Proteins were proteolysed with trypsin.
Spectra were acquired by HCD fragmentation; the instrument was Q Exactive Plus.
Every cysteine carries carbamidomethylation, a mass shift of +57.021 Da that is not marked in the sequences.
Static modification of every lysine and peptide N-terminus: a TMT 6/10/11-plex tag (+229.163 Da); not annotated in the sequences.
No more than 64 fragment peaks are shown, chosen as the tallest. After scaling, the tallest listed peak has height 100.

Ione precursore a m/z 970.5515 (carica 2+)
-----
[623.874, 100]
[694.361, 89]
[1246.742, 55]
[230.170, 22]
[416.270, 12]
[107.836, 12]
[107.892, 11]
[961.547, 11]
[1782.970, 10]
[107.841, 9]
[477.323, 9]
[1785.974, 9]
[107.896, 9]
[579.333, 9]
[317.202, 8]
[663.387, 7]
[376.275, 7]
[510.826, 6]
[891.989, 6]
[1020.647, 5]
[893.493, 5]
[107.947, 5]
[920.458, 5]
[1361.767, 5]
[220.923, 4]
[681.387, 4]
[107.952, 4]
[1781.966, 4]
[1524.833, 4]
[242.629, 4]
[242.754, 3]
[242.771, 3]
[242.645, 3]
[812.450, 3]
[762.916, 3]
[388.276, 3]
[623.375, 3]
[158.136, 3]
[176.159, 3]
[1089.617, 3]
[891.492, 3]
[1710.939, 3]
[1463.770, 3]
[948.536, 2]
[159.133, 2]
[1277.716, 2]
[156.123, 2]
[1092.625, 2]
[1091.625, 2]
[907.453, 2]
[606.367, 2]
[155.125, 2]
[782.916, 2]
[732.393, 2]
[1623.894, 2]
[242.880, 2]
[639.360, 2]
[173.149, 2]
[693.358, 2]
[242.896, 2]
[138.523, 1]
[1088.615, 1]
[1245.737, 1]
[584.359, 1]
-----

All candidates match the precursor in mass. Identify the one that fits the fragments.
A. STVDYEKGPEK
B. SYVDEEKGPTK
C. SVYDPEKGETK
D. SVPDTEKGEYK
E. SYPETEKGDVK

Choice C (SVYDPEKGETK). Series b and y, matched ions: 5 for A, 14 for B, 24 for C, 9 for D and 5 for E.

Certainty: very high, 99%
Identified fragments:
376.275 → y1
477.323 → y2
606.367 → y3
663.387 → y4
1020.647 → y5
510.826 → y5^2+
1246.742 → y7
623.874 → y7^2+
1361.767 → y8
681.387 → y8^2+
1524.833 → y9
762.916 → y9^2+
1623.894 → y10
812.450 → y10^2+
317.202 → b1
416.270 → b2
579.333 → b3
694.361 → b4
920.458 → b6
1277.716 → b7
639.360 → b7^2+
1463.770 → b9
732.393 → b9^2+
782.916 → b10^2+
388.276 → a2
961.547 → prec-H2O^2+
584.359 → internal PEK
230.170 → cleaved tag